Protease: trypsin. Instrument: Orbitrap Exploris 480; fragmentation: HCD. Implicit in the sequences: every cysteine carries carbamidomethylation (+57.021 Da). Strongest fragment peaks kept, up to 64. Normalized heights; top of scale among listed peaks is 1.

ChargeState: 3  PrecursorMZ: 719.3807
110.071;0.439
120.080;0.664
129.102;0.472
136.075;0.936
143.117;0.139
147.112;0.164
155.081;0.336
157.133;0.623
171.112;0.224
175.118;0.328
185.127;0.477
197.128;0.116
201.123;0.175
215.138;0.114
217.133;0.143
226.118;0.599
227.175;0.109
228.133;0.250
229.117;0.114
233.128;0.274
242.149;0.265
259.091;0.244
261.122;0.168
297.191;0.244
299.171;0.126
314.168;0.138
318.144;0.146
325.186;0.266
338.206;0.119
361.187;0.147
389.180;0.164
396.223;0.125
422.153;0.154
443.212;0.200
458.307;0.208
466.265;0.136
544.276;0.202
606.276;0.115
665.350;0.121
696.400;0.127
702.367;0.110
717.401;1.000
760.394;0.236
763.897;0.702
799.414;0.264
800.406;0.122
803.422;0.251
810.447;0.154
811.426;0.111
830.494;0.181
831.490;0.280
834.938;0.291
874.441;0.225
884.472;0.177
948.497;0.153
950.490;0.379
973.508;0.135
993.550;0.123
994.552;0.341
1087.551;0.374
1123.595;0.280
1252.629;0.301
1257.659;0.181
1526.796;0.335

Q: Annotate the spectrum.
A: 110.071 Imm-H; 120.080 Imm-F; 136.075 Imm-Y; 143.117 int. AV-CO; 155.081 int. PG; 171.112 int. AV; 175.118 y1; 201.123 int. DL-CO; 226.118 int. PGA; 227.175 int. LL; 228.133 int. GAV; 229.117 int. DL; 233.128 a2; 242.149 int. AVA; 261.122 b2; 299.171 int. GAVA; 318.144 b3; 325.186 int. PGAV; 361.187 a4; 389.180 b4; 396.223 int. PGAVA; 458.307 y4; 544.276 y9++; 702.367 y6; 763.897 y14++; 799.414 y15++; 803.422 y7; 834.938 y16++; 884.472 y17++; 948.497 y19++; 950.490 y8; 1087.551 y9; 1257.659 y11; 1526.796 y14

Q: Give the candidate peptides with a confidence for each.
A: YPGAVAAPTAGLHFTEDLLGR
Certainty: high, 90%
Alternatives: nothing close

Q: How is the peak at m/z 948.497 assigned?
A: m/z 948.497 is y19++: the last 19 residues (GAVAAPTAGLHFTEDLLGR), charge 2+.

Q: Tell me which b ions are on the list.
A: b2, b3 and b4.

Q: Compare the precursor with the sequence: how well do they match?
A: Computed m/z 719.3760, giving +6.5 ppm error.